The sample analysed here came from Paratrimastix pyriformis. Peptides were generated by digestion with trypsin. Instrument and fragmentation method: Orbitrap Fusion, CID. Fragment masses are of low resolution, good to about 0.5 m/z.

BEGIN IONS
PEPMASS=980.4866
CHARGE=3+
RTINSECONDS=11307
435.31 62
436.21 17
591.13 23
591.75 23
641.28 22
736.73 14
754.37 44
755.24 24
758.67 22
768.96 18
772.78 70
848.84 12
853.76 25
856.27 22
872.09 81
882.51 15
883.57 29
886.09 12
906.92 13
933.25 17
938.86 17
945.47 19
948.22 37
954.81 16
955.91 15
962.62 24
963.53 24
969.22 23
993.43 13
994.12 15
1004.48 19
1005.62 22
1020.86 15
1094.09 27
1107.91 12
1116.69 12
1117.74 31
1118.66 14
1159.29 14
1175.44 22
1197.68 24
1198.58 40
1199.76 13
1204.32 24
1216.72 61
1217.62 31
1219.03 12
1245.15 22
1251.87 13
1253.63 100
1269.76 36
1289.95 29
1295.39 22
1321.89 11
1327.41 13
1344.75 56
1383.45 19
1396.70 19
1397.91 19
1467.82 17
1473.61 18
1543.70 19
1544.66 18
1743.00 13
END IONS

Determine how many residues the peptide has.
Number of residues: 23.

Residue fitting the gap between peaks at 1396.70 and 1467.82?
The gap is 71.12, which matches alanine (A), residue mass 71.04.

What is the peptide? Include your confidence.
(tmt)-DDFFSYLVQQAQANEAEYGVFLR
Estimated confidence: confident
Also possible: -

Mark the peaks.
872.09 = b13++ | 772.78 = b11++ | 435.31 = y3 | 1216.72 = b8 | 1344.75 = b9 | 754.37 = y6 or b4 | 1198.58 = b8-H2O | 1217.62 = b8 isotope | 1117.74 = b7 | 883.57 = y7 | 1197.68 = y10 | 1175.44 = b18++ | 1396.70 = y12 | 1004.48 = b6 | 1383.45 = b22++ | 1543.70 = b11 | 1544.66 = b11 isotope | 436.21 = y3 isotope | 1467.82 = y13 | 954.81 = y8 | 1118.66 = b7 isotope | 1199.76 = b8-H2O isotope | 993.43 = b15++ | 1743.00 = b13

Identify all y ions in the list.
y3, y7, y8, y10, y12 and y13.

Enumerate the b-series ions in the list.
b6, b7, b8, b9, b11, b13, b15, b18 and b22.

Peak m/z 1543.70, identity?
The identity of the m/z 1543.70 peak is b11: the first 11 residues (DDFFSYLVQQA), charge 1+.